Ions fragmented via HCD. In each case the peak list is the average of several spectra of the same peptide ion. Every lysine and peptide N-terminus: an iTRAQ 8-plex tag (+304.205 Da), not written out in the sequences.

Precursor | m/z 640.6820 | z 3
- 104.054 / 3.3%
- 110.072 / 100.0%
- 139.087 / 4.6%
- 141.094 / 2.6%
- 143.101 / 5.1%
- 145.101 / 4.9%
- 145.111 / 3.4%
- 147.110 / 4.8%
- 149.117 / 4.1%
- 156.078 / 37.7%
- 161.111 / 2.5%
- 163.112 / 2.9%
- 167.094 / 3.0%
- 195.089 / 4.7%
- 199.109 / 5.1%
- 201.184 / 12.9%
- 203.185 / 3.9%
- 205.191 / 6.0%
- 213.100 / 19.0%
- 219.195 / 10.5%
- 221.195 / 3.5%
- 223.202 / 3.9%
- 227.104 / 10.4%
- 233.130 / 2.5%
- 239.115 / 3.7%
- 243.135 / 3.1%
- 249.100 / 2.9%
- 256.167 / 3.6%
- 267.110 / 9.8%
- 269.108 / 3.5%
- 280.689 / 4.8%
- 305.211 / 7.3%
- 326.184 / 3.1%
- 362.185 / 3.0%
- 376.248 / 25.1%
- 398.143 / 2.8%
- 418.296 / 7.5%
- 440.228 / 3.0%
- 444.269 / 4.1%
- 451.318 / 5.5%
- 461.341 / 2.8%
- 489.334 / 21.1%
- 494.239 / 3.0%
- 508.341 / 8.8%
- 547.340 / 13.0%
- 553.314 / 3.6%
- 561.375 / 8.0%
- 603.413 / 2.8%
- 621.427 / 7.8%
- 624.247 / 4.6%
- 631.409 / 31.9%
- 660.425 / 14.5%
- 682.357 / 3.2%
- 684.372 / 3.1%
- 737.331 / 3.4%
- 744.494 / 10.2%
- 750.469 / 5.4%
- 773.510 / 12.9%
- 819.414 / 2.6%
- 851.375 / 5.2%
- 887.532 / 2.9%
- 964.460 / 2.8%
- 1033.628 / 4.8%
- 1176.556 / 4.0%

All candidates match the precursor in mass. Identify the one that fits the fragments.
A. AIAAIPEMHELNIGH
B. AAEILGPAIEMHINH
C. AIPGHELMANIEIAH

A (AIAAIPEMHELNIGH). The matched b and y ions number 13 for A, 3 for B and 3 for C.

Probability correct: 0.99
Peak labels:
104.054	Imm-M
110.072	Imm-H
156.078	y1
195.089	y2-18
199.109	int(PE-28)
213.100	y2
227.104	int(PE)
239.115	int(HE-28)
243.135	int(EL)
249.100	int(HE-18)
256.167	int(IAA)
267.110	int(HE)
269.108	int(MH)
305.211	whole tag
326.184	y3
376.248	b1
440.228	y4
461.341	a2
489.334	b2
494.239	int(HELN)
553.314	y5
603.413	a4
624.247	int(PEMHE)
631.409	b4
682.357	y6
684.372	b10^2
737.331	int(PEMHEL)
744.494	b5
819.414	y7
1176.556	y10